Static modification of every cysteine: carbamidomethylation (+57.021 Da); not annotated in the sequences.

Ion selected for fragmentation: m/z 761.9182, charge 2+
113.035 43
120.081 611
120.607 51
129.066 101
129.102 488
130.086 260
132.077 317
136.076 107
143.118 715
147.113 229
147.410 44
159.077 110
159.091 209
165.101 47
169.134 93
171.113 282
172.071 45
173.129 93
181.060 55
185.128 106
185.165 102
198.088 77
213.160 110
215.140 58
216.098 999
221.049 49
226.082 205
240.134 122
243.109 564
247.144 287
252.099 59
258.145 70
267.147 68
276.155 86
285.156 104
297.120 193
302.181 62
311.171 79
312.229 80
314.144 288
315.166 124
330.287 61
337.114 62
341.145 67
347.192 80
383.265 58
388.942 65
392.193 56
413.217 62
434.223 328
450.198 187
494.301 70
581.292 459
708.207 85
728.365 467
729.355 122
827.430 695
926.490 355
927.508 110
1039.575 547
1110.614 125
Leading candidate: GLNQALVVFFSAEK
Estimated confidence: 99%
Elemental formula: C71H111N17O20
Explained intensity: 65%
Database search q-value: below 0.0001
Neutral mass: 1521.822 Da
Annotated peaks: [(120.081, "immonium F"), (129.102, "y1-H2O"), (130.086, "y1-NH3"), (143.118, "a2"), (147.113, "y1"), (159.077, "int SA"), (171.113, "b2"), (185.128, "int AL"), (185.165, "int LV-CO"), (213.160, "int LV"), (243.109, "int NQ"), (247.144, "int VF"), (258.145, "y2-H2O"), (267.147, "b3-H2O"), (276.155, "y2"), (285.156, "b3"), (312.229, "int LVV"), (314.144, "int NQA"), (347.192, "y3"), (383.265, "int ALVV"), (413.217, "b4"), (434.223, "y4"), (581.292, "y5"), (728.365, "y6"), (827.430, "y7"), (926.490, "y8"), (1039.575, "y9"), (1110.614, "y10")]

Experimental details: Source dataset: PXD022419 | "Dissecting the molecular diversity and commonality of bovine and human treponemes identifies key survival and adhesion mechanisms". The sample: material: cell pellet. enzyme=trypsin. MS used: Q Exactive.